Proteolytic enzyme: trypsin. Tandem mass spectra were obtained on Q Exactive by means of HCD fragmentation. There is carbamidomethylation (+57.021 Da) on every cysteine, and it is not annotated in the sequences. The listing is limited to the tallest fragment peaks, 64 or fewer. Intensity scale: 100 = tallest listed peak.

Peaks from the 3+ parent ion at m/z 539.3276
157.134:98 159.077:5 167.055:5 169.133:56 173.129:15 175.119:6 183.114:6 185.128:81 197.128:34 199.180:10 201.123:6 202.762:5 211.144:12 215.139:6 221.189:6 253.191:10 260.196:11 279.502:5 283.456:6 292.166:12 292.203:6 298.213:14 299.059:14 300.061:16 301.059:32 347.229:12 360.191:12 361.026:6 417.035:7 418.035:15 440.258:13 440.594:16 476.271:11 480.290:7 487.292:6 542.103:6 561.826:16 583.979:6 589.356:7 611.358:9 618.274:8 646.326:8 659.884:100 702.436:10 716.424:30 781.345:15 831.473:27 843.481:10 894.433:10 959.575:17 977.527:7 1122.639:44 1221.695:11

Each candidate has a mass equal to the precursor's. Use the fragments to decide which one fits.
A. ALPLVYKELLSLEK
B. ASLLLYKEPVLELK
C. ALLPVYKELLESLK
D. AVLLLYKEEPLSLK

Candidate C, ALLPVYKELLESLK. b and y ions matched: 12 for A, 2 for B, 16 for C and 2 for D.

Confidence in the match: 99%
Ion assignments: 157.134 -> a2, 169.133 -> int PV-CO, 173.129 -> int SL-CO, 183.114 -> int SL-H2O, 185.128 -> b2, 197.128 -> int PV, 201.123 -> int SL, 211.144 -> int LP, 260.196 -> y2, 292.166 -> int YK, 298.213 -> b3, 347.229 -> y3, 360.191 -> int PVY, 440.258 -> y11^3, 440.594 -> y11^3 M+1, 476.271 -> y4, 480.290 -> y8^2, 561.826 -> y9^2, 589.356 -> y5, 611.358 -> y10^2, 659.884 -> y11^2, 702.436 -> y6, 716.424 -> y12^2, 831.473 -> y7, 959.575 -> y8, 1122.639 -> y9, 1221.695 -> y10